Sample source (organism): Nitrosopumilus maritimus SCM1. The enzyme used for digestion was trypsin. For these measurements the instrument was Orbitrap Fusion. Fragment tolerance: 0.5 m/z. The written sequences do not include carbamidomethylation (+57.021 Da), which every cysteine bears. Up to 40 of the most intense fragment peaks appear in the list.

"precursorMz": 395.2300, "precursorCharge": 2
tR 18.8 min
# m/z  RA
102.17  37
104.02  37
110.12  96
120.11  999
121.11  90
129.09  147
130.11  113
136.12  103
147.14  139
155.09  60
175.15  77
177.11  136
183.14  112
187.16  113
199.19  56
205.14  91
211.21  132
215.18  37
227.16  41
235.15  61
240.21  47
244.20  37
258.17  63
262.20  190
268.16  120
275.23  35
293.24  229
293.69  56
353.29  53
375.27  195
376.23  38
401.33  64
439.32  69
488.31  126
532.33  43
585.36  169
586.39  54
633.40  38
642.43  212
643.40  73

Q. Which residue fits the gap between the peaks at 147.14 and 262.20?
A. gap=115.06; residue=aspartate (D); residue mass=115.03

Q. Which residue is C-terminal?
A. Lysine, written K.

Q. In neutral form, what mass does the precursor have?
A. 788.445 Da. Working: subtract the proton mass 1.00728 from the m/z, then multiply by 2.

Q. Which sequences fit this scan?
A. FGPLIDK
Certainty: confident

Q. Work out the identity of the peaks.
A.
- 293.24: y5 2+
- 642.43: y6
- 375.27: y3
- 262.20: y2
- 585.36: y5
- 129.09: y1-H2O
- 147.14: y1
- 177.11: a2
- 488.31: y4
- 187.16: b2-H2O
- 205.14: b2
- 643.40: b6
- 586.39: y5 iso1
- 376.23: y3 iso1
- 244.20: y2-H2O

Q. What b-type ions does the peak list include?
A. b2 and b6.

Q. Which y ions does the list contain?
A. y1, y2, y3, y4, y5 and y6.

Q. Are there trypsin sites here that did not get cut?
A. No site was missed.

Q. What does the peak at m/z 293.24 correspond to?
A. Peak m/z 293.24 -> y5 2+: the last 5 residues (PLIDK), charge 2+.